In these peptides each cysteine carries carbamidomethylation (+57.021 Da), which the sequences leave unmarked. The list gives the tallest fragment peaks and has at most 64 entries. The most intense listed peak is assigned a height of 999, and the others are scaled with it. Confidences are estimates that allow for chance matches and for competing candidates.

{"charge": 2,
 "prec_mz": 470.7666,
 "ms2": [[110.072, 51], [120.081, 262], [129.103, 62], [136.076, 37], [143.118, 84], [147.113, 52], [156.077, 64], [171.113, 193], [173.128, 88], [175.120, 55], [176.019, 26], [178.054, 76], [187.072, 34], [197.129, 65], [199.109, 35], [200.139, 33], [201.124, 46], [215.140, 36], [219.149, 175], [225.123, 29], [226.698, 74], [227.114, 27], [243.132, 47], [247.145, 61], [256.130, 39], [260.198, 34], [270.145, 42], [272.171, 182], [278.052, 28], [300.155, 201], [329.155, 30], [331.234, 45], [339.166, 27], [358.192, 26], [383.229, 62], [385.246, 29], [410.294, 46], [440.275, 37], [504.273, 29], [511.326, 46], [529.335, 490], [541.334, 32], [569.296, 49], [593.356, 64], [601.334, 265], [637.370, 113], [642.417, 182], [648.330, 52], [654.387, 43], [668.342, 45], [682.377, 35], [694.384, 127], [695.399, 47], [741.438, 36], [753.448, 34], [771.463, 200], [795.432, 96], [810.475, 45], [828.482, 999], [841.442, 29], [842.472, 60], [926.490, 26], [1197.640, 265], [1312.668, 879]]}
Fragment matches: 110.072 imm(H); 120.081 imm(F); 156.077 y1; 219.149 a2; 227.114 y2; 247.145 b2; 637.370 y6; 694.384 y7
ID: VFGPTIVAH - medium, 70%
Observed mass: 939.519 Da

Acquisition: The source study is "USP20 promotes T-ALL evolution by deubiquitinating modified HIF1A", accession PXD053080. Sample organism: Homo sapiens. Conditions of this sample: material: cell lysate immunoprecipitate; genotype: USP20-Flag overexpression; treatment: anti-Flag (USP20-Flag) pull-down. Peptides were produced with trypsin as the protease. MS instrument: Orbitrap Exploris 480. Fragment m/z values are singly charged equivalents where a charge could be assigned, and as recorded otherwise.